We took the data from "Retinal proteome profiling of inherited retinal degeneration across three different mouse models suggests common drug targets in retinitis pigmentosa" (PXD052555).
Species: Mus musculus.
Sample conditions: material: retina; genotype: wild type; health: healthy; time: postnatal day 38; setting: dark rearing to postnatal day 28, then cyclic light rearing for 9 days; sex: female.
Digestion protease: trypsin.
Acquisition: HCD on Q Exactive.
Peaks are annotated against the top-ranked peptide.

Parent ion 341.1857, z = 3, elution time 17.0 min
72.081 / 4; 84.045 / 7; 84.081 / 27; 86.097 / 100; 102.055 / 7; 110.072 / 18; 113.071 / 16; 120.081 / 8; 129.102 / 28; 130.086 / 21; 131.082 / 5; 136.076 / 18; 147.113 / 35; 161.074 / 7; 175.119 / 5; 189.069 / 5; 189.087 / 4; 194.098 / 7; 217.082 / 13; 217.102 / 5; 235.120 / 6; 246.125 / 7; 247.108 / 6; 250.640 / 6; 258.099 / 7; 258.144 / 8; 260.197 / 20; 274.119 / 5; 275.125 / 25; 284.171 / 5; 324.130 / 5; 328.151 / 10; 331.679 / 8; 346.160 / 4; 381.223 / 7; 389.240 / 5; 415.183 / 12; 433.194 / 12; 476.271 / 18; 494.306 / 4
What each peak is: 84.045 [Imm-E-H2O]; 84.081 [Imm-K-NH3]; 86.097 [Imm-L/I]; 102.055 [Imm-E]; 110.072 [Imm-H]; 129.102 [y1-H2O]; 130.086 [y1-NH3]; 147.113 [y1]; 189.087 [internal SE-CO]; 217.082 [internal SE]; 217.102 [b4^2+]; 260.197 [y2]; 275.125 [b2]; 328.151 [b3-H2O]; 346.160 [b3]; 389.240 [y3]; 415.183 [b4-H2O]; 433.194 [b4]; 476.271 [y4]
Top candidate: HHASISELK
Confidence in the match: 99%
Other candidates: nothing close
Modified residues: none | Formula: C44H72N14O14 | Backbone bonds with an ion: 7 of 8 | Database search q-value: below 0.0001 | Observed mass: 1020.535 Da